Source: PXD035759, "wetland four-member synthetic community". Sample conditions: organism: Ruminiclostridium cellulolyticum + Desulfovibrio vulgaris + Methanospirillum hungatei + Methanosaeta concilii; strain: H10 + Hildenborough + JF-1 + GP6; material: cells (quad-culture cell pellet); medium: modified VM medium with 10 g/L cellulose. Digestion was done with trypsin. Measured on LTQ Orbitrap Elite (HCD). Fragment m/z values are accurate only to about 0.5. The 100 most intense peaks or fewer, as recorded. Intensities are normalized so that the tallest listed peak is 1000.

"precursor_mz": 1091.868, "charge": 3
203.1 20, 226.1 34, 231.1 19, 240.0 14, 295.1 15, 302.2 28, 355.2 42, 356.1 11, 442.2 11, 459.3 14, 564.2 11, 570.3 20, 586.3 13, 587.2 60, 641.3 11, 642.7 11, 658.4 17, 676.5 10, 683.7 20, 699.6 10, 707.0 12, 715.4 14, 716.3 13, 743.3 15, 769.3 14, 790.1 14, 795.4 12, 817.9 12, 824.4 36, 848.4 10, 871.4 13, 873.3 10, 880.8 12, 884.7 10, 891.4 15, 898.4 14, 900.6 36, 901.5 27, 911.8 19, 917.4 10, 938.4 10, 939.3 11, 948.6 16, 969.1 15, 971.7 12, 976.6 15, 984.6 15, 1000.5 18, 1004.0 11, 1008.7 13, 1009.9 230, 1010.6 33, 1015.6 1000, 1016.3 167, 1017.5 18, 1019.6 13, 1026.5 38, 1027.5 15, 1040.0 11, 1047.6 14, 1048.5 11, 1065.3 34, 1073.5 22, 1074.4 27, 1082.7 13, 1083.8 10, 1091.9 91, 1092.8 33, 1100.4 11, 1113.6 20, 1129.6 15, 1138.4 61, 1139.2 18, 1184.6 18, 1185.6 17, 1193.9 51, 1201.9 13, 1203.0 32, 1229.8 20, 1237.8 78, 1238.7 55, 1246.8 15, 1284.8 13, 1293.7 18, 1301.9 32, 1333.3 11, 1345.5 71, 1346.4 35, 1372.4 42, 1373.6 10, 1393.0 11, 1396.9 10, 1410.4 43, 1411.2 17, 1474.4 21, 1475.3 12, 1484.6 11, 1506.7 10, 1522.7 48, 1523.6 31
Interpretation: MVPQESQAQEQPVFDYLVANVGKKPGMPAD
Posterior probability: 0.99
PTMs: none
Theoretical neutral mass: 3272.5846 Da
Explained intensity: 45%
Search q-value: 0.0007
Taxon: Ruminiclostridium cellulolyticum
Precursor neutral mass: 3272.582 Da
Order not shown by the fragments: M1-V2, P3-E5, A8-E10, P12-V21, G22-K24, P25-M27, P28-D30
Explained peaks:
302.2 y3+
587.2 y6+
900.6 y9+
1009.9 y19++
1073.5 y20++
1237.8 y23++
1301.9 y24++
1345.5 y25++
1015.6 y28+++
203.1 a2+